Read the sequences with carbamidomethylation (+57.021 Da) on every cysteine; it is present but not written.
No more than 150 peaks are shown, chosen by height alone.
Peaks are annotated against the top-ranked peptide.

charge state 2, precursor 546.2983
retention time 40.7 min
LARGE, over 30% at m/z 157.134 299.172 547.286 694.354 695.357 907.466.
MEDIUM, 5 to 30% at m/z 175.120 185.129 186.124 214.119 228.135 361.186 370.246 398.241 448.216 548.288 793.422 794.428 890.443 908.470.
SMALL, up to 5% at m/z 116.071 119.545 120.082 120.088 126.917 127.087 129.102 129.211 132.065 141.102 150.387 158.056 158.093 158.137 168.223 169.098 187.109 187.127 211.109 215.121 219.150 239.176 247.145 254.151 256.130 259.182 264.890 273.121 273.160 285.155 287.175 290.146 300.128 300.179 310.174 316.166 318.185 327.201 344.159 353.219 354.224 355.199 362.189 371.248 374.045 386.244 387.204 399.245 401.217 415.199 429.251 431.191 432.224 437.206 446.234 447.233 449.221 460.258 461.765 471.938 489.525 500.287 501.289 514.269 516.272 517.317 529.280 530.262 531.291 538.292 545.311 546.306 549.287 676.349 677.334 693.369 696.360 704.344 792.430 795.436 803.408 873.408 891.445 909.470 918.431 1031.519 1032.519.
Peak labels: 175.120 -> y_1 +R | 290.146 -> y_2 +N(+0.98) | 361.186 -> y_3 +A | 448.216 -> y_4 +S | 694.354 -> y_6 +FV | 793.422 -> y_7 +V | 907.466 -> y_8 +N | 185.129 -> b_2 +AI | 299.172 -> b_3 +N | 398.241 -> b_4 +V | 158.093 -> y_1-NH3 | 273.121 -> y_2-NH3 | 344.159 -> y_3-NH3 | 431.191 -> y_4-NH3 | 530.262 -> y_5-NH3 | 676.349 -> y_6-H2O | 677.334 -> y_6-NH3 | 890.443 -> y_8-NH3 | 157.134 -> a_2 | 370.246 -> a_4 | 169.098 -> internal VS-H2O | 186.124 -> internal NV-CO | 187.109 -> internal VS | 214.119 -> internal NV | 219.150 -> internal VF-CO | 228.135 -> internal IN | 247.145 -> internal VF | 327.201 -> internal INV | 460.258 -> internal NVFV | 120.082 -> imm F | 158.137 -> a_2 M+1 | 187.127 -> internal NV-CO M+1 | 215.121 -> internal NV M+1 | 300.179 -> b_3 M+1 | 362.189 -> y_3 M+1 | 371.248 -> a_4 M+1 | 399.245 -> b_4 M+1 | 449.221 -> y_4 M+1 | 695.357 -> y_6 M+1 | 696.360 -> y_6 M+2 | 794.428 -> y_7 M+1 | 795.436 -> y_7 M+2 | 891.445 -> y_8-NH3 M+1 | 908.470 -> y_8 M+1 | 909.470 -> y_8 M+2
Ranking: {"AINVFVSAN(+0.98)R": "99%"}
Mods: deamidation on N9; Chemical formula: C48H78N14O15; Theoretical neutral mass: 1090.5771 Da; Precursor mass error: +4.5 ppm; Intensity explained: 84%; Taxon: Homo sapiens; Observed mass: 1090.582 Da; Order not fixed by the main ion series: A1-I2, F5-V6

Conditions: The biological material was derived from Homo sapiens. Digestion of the proteins employed trypsin. MS2 fragmentation method: HCD.